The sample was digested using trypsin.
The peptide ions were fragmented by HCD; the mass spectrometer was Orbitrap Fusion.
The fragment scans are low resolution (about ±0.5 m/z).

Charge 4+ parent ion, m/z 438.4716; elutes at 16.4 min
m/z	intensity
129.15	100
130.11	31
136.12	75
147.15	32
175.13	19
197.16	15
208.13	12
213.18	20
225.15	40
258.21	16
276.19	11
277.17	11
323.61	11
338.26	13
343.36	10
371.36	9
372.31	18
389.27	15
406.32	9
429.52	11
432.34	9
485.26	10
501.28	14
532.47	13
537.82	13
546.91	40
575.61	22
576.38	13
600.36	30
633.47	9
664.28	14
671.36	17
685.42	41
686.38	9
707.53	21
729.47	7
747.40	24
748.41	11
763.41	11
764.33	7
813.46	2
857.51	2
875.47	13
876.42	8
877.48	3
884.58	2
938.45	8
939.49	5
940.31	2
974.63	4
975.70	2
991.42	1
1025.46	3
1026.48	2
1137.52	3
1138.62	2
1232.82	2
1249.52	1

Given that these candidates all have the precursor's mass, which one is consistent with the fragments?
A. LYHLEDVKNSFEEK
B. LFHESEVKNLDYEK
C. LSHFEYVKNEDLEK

C.

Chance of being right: 99%
Fragment annotation: 129.15 [y1-H2O], 136.12 [imm. Y], 147.15 [y1], 258.21 [y2-H2O], 276.19 [y2], 338.26 [b3], 371.36 [y3-H2O], 372.31 [y3-NH3], 389.27 [y3], 485.26 [b4], 546.91 [y13³⁺], 633.47 [y5], 707.53 [y11²⁺], 747.40 [y6], 748.41 [y6 M+1], 857.51 [y7-H2O], 875.47 [y7], 974.63 [y8], 975.70 [y8 M+1], 1137.52 [y9], 1138.62 [y9 M+1]